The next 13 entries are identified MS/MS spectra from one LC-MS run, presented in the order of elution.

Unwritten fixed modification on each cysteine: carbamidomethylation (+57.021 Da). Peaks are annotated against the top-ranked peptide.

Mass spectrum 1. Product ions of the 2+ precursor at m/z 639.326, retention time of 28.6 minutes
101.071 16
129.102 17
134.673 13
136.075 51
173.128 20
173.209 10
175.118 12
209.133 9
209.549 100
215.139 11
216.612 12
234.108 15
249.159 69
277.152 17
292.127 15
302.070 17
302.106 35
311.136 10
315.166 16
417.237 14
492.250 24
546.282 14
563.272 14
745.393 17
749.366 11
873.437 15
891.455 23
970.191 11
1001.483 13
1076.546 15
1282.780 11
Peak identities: 417.237 -> y4, 546.282 -> y5, 745.393 -> y7, 873.437 -> y8, 1001.483 -> y9, 277.152 -> b2, 129.102 -> y1-H2O, 492.250 -> y9-H2O²⁺, 249.159 -> a2, 101.071 -> immonium Q, 136.075 -> immonium Y
Proposed peptides:
1) LYQQAQEAQAK, almost certain, 99%

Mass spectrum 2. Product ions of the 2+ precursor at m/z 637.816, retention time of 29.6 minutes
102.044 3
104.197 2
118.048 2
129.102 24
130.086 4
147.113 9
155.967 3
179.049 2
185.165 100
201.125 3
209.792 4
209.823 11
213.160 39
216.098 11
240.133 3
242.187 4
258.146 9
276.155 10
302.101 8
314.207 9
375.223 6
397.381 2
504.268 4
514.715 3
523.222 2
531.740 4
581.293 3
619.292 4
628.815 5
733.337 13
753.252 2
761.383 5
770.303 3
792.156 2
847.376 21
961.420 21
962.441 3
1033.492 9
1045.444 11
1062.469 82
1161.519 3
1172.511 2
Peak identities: 147.113 -> y1, 276.155 -> y2, 375.223 -> y3, 504.268 -> y4, 619.292 -> y5, 733.337 -> y6, 847.376 -> y7, 961.420 -> y8, 1062.469 -> y9, 531.740 -> y9²⁺, 213.160 -> b2, 314.207 -> b3, 129.102 -> y1-H2O, 130.086 -> y1-NH3, 258.146 -> y2-H2O, 1045.444 -> y9-NH3, 523.222 -> y9-NH3²⁺, 185.165 -> a2, 628.815 -> prec-H2O²⁺, 201.125 -> internal-VT, 216.098 -> internal-TN
Proposed peptides:
1) LVTNNNDEVEK, almost certain, 99%

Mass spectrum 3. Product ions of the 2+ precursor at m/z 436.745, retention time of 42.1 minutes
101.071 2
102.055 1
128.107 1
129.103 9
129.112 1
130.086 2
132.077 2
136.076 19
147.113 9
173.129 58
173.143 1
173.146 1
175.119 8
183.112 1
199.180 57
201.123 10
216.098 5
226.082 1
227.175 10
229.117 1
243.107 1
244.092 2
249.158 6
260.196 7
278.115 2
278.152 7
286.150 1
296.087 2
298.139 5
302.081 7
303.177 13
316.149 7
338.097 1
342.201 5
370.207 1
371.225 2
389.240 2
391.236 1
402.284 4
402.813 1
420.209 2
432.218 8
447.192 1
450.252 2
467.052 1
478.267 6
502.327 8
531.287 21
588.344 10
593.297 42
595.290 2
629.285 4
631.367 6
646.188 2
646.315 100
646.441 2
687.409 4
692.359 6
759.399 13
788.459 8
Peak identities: 175.119 -> y1, 303.177 -> y2, 432.218 -> y3, 531.287 -> y4, 646.315 -> y5, 759.399 -> y6, 227.175 -> b2, 342.201 -> b3, 286.150 -> y2-NH3, 629.285 -> y5-NH3, 199.180 -> a2, 201.123 -> internal-ID-CO, 229.117 -> internal-ID, 101.071 -> immonium Q, 102.055 -> immonium E, 129.112 -> immonium R
Proposed peptides:
1) LIDVEQR, almost certain, 99%
Probably mixed in: LYNETVADKVR, charge 3, m/z 436.57; its peaks: 402.284 -> y3, 588.344 -> y5, 687.409 -> y6, 788.459 -> y7

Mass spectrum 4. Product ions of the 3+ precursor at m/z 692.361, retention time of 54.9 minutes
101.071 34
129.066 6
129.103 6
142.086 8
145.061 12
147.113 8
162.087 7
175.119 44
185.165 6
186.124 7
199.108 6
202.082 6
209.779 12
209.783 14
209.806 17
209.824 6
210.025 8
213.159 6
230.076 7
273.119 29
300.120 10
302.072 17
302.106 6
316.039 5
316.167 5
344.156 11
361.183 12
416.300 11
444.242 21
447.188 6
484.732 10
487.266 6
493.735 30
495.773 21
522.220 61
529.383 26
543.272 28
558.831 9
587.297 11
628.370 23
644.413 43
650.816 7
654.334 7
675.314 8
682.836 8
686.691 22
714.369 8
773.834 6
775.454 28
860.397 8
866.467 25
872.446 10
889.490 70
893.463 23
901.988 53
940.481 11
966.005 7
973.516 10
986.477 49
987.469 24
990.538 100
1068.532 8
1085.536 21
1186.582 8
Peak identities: 175.119 -> y1, 416.300 -> y3, 529.383 -> y4, 644.413 -> y5, 775.454 -> y6, 889.490 -> y7, 990.538 -> y8, 495.773 -> y8²⁺, 866.467 -> y15²⁺, 901.988 -> y16²⁺, 966.005 -> y17²⁺, 145.061 -> b2, 273.119 -> b3, 344.156 -> b4, 587.297 -> b6, 986.477 -> b10, 493.735 -> b10²⁺, 1085.536 -> b11, 543.272 -> b11²⁺, 1186.582 -> b12, 650.816 -> b13²⁺, 973.516 -> y8-NH3, 487.266 -> y8-NH3²⁺, 893.463 -> y16-NH3²⁺, 484.732 -> b10-H2O²⁺, 686.691 -> prec-NH3³⁺, 199.108 -> internal-PT, 202.082 -> internal-SN, 101.071 -> immonium Q
Proposed peptides:
1) SGQASRPTSNVTNMDILKR, almost certain, 99%

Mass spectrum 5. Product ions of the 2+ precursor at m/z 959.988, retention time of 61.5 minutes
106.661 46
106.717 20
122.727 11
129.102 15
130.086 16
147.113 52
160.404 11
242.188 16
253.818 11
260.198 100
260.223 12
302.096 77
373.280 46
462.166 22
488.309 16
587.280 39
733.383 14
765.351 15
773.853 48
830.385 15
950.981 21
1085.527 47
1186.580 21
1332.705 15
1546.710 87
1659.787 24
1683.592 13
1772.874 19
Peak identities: 147.113 -> y1, 260.198 -> y2, 373.280 -> y3, 488.309 -> y4, 733.383 -> y6, 1332.705 -> y12, 587.280 -> b6, 1085.527 -> b11, 1186.580 -> b12, 1546.710 -> b15, 773.853 -> b15²⁺, 1659.787 -> b16, 830.385 -> b16²⁺, 1772.874 -> b17, 129.102 -> y1-H2O, 130.086 -> y1-NH3, 242.188 -> y2-H2O, 765.351 -> b15-NH3²⁺, 950.981 -> prec-H2O²⁺, 462.166 -> internal-TNMD
Proposed peptides:
1) SGQASRPTSNVTNMDILK, highly likely, 90%

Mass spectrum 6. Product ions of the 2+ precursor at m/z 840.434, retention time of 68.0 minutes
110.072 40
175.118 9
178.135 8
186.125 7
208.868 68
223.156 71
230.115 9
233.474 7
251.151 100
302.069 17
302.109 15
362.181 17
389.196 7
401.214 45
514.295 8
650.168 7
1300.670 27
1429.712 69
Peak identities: 175.118 -> y1, 401.214 -> y3, 514.295 -> y4, 1300.670 -> y12, 1429.712 -> y13, 251.151 -> b2, 362.181 -> b3-H2O, 223.156 -> a2, 110.072 -> immonium H
Proposed peptides:
1) HIEGDETVATIIPER, highly likely, 90%

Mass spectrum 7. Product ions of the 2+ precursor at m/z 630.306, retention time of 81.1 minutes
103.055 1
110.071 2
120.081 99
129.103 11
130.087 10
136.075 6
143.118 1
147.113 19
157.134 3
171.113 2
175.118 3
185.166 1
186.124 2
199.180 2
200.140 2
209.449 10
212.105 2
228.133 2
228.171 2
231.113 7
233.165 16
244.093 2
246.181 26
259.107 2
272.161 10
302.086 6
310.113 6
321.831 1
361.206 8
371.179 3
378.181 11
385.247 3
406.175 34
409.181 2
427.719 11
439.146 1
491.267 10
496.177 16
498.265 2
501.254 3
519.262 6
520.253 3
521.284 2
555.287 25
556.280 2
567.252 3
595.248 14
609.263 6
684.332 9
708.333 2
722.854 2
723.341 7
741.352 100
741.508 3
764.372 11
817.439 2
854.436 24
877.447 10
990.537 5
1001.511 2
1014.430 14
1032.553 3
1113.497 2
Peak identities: 147.113 -> y1, 246.181 -> y2, 361.206 -> y3, 498.265 -> y4, 555.287 -> y5, 684.332 -> y6, 741.352 -> y7, 371.179 -> y7²⁺, 854.436 -> y8, 427.719 -> y8²⁺, 1001.511 -> y9, 501.254 -> y9²⁺, 259.107 -> b2, 406.175 -> b3, 519.262 -> b4, 1014.430 -> b9, 1113.497 -> b10, 129.103 -> y1-H2O, 130.087 -> y1-NH3, 228.171 -> y2-H2O, 723.341 -> y7-H2O, 231.113 -> a2, 378.181 -> a3, 491.267 -> a4, 143.118 -> internal-IG-CO, 171.113 -> internal-IG, 244.093 -> internal-GEG, 310.113 -> internal-GHD, 409.181 -> internal-GHDV, 110.071 -> immonium H, 120.081 -> immonium F
Proposed peptides:
1) (pyro)-QFFIGEGHDVK, almost certain, 99%

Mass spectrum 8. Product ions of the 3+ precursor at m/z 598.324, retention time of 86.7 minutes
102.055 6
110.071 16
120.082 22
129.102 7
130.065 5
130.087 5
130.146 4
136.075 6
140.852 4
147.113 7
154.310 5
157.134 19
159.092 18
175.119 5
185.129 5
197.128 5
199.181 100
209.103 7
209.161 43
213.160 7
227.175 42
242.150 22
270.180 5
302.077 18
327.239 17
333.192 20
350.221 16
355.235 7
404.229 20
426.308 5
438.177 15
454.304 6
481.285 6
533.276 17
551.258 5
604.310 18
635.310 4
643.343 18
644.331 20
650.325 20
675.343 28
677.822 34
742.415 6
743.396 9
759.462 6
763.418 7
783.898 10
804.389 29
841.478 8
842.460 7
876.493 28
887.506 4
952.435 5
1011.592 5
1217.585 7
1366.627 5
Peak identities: 147.113 -> y1, 333.192 -> y2, 404.229 -> y3, 533.276 -> y4, 604.310 -> y5, 675.343 -> y6, 804.389 -> y7, 1217.585 -> y11, 677.822 -> y12²⁺, 783.898 -> y14²⁺, 227.175 -> b2, 876.493 -> b8, 129.102 -> y1-H2O, 130.087 -> y1-NH3, 199.181 -> a2, 209.103 -> internal-HA, 213.160 -> internal-IV, 350.221 -> internal-VIH, 438.177 -> internal-HAND, 102.055 -> immonium E, 110.071 -> immonium H, 159.092 -> immonium W
Proposed peptides:
1) LIVIHANDLEAAEAWK, almost certain, 99%

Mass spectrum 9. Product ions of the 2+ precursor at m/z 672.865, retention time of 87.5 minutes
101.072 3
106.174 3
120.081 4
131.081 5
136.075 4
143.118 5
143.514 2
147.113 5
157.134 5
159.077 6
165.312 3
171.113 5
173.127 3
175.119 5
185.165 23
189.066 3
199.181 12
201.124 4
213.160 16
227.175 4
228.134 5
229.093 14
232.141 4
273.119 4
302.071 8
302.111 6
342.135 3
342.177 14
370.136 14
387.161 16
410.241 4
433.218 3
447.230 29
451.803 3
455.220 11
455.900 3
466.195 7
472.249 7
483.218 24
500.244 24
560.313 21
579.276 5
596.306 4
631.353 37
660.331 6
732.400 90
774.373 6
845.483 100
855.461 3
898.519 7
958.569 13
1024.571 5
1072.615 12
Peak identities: 175.119 -> y1, 447.230 -> y4, 560.313 -> y5, 631.353 -> y6, 732.400 -> y7, 845.483 -> y8, 958.569 -> y9, 1072.615 -> y10, 159.077 -> b2, 273.119 -> b3, 387.161 -> b4, 500.244 -> b5, 370.136 -> b4-NH3, 483.218 -> b5-NH3, 596.306 -> b6-NH3, 131.081 -> a2, 472.249 -> a5, 199.181 -> internal-LL-CO, 227.175 -> internal-LL, 228.134 -> internal-NL, 229.093 -> internal-NN, 342.177 -> internal-NNL
Proposed peptides:
1) SANNLLTAIANSR, almost certain, 99%

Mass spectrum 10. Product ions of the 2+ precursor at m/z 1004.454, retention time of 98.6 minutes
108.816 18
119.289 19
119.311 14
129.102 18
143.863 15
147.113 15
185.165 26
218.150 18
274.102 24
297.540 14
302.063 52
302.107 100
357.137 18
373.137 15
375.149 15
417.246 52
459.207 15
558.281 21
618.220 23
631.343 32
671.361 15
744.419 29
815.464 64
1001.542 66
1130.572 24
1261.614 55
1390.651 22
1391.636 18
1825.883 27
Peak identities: 147.113 -> y1, 218.150 -> y2, 417.246 -> y4, 631.343 -> y6, 744.419 -> y7, 815.464 -> y8, 1001.542 -> y9, 1130.572 -> y10, 1261.614 -> y11, 1390.651 -> y12, 274.102 -> b3, 375.149 -> b4, 129.102 -> y1-H2O, 357.137 -> b4-H2O, 373.137 -> internal-NEE
Proposed peptides:
1) SDATNEEMEWALDVAQAK, almost certain, 99%

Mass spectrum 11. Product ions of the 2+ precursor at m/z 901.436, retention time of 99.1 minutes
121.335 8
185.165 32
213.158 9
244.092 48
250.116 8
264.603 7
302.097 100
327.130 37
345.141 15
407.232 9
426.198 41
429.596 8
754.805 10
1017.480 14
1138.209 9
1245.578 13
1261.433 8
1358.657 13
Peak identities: 407.232 -> y3, 1017.480 -> y8, 1245.578 -> y10, 1358.657 -> y11, 244.092 -> b2, 345.141 -> b3, 327.130 -> b3-H2O, 426.198 -> b4-H2O, 185.165 -> internal-VI-CO, 213.158 -> internal-VI
Proposed peptides:
1) NETVIEVFQDGYM(ox)LK, highly likely, 90%

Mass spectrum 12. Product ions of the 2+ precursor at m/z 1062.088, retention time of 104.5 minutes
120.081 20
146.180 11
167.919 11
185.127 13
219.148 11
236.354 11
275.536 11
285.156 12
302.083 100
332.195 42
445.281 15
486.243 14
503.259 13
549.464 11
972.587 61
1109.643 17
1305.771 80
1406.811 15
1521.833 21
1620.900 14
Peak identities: 332.195 -> y4, 445.281 -> y5, 972.587 -> y10, 1109.643 -> y11, 1305.771 -> y13, 1406.811 -> y14, 1521.833 -> y15, 1620.900 -> y16, 503.259 -> b5, 486.243 -> b5-NH3, 185.127 -> internal-AI, 285.156 -> internal-LGN, 120.081 -> immonium F
Proposed peptides:
1) FLGNAVDTPVHPFVAILGGAK, highly likely, 90%

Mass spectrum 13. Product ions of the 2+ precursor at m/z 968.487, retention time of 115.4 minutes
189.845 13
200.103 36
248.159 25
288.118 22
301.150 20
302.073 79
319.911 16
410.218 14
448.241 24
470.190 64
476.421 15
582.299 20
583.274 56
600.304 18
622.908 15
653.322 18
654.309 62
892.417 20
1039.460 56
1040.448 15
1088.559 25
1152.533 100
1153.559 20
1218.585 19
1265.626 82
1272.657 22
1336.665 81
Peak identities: 248.159 -> y2, 448.241 -> y4, 892.417 -> y8, 1039.460 -> y9, 1152.533 -> y10, 1265.626 -> y11, 1336.665 -> y12, 200.103 -> b2, 301.150 -> b3, 600.304 -> b6, 470.190 -> b5-NH3, 583.274 -> b6-NH3, 653.322 -> b7-H2O, 654.309 -> b7-NH3, 288.118 -> internal-TEG
Proposed peptides:
1) QATEGLALLM(ox)DTLDEATK, highly likely, 90%

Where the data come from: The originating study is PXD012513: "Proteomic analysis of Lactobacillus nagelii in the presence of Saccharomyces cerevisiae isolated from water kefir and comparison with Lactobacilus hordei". Proteolysis: trypsin. Instrument and fragmentation method: Q Exactive HF, HCD.